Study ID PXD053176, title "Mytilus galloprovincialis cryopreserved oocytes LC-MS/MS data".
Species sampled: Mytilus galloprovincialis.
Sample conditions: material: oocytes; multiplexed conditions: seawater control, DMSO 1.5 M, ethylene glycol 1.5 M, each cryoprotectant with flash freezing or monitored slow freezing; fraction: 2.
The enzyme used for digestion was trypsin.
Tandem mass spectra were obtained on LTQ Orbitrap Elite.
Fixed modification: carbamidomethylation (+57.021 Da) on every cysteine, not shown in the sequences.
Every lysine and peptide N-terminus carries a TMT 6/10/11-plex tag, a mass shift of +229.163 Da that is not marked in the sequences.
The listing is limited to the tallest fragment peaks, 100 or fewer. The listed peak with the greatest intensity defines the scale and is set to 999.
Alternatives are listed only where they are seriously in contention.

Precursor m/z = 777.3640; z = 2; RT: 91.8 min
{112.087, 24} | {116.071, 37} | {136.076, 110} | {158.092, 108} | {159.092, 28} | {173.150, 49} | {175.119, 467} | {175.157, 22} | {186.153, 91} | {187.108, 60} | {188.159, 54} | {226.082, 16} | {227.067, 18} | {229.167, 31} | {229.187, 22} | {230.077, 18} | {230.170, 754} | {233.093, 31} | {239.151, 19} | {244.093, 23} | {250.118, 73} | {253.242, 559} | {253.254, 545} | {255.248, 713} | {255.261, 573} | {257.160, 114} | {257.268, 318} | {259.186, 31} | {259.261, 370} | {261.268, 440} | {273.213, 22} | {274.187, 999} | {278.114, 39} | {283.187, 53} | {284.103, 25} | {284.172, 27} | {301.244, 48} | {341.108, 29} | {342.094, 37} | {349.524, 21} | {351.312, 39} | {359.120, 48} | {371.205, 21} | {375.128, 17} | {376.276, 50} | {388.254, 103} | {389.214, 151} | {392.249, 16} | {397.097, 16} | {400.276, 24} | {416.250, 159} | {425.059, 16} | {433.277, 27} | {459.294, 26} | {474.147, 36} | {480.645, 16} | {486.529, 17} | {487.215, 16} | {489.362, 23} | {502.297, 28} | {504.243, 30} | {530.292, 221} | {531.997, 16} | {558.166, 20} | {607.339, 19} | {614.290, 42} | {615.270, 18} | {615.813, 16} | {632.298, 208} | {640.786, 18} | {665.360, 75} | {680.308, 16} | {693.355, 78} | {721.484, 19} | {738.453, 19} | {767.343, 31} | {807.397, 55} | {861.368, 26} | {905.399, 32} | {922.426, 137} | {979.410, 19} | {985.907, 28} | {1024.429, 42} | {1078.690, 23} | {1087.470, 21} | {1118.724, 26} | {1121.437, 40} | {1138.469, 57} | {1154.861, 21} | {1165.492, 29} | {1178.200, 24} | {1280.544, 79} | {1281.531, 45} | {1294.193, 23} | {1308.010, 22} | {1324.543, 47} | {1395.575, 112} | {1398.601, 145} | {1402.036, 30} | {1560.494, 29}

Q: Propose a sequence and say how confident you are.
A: WNYNDQDDVR
Conf.: confident

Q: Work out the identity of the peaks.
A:
- y(2), 274.19
- tag ion, 230.17
- y(1), 175.12
- b(2), 530.29
- y(5), 632.30
- b(1), 416.25
- y(3), 389.21
- b(5), 922.43
- y(2)-17, 257.16
- imm(Y), 136.08
- y(1)-17, 158.09
- a(1), 388.25
- b(8), 1280.54
- b(3), 693.36
- a(3), 665.36
- y(9), 1138.47
- b(4), 807.40
- int. DQD, 359.12
- y(5)-18, 614.29
- y(8), 1024.43
- y(9)-17, 1121.44
- int. DQDD, 474.15
- b(5)-17, 905.40
- y(4), 504.24
- imm(W), 159.09
- a(2), 502.30
- y(7), 861.37
- imm(R-17), 112.09
- y(3)-18, 371.21
- y(5)-17, 615.27
- y(4)-17, 487.22

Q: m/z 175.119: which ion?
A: The annotation at m/z 175.119 is y(1), which stands for the last residue (R), charge 1+.

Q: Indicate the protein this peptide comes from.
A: Neutral alpha-glucosidase AB (MGAL_10B088361, A0A8B6E2Z9), residues 396 to 405.

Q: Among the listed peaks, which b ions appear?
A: b1, b2, b3, b4, b5 and b8.